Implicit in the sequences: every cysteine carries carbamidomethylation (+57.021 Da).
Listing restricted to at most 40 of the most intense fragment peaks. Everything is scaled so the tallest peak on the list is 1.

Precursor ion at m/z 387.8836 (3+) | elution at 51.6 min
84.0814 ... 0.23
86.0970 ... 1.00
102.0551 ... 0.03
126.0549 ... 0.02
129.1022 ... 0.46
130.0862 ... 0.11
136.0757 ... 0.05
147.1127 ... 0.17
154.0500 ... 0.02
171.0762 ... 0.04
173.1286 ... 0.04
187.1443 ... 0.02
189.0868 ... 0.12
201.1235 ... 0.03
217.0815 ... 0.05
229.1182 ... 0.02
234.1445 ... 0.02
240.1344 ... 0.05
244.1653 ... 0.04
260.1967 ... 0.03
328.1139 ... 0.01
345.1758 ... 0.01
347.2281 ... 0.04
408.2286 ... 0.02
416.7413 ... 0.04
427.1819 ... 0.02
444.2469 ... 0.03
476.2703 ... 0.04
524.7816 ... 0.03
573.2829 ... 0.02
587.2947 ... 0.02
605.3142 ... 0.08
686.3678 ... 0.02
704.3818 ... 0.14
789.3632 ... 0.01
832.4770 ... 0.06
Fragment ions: [(86.0970, "imm(L/I)"), (129.1022, "y1-18"), (84.0814, "imm(K-17)"), (147.1127, "y1"), (704.3818, "y6"), (189.0868, "int SE-28"), (130.0862, "y1-17"), (605.3142, "y5"), (832.4770, "y7"), (217.0815, "int SE"), (347.2281, "y3"), (476.2703, "y4"), (416.7413, "y7^2"), (173.1286, "a2"), (444.2469, "int SEKV"), (260.1967, "y2"), (201.1235, "b2"), (102.0551, "imm(E)"), (524.7816, "y9^2"), (229.1182, "int VE"), (408.2286, "y7-17^2"), (686.3678, "b6"), (345.1758, "int SEK")]
Likeliest peptide: ISEKVEESIK, 0.99
Formula: C50H88N12O19 | Backbone bonds with an ion: 9 of 9 | Neutral mass: 1160.629 Da | Order taken from the database: none

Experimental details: The origin of the sample is Glycine max. Experimental condition: material: leaf; setting: growth chamber, vermiculite; time: 28 days after planting. Proteolysis: trypsin. These spectra were measured on Q Exactive HF.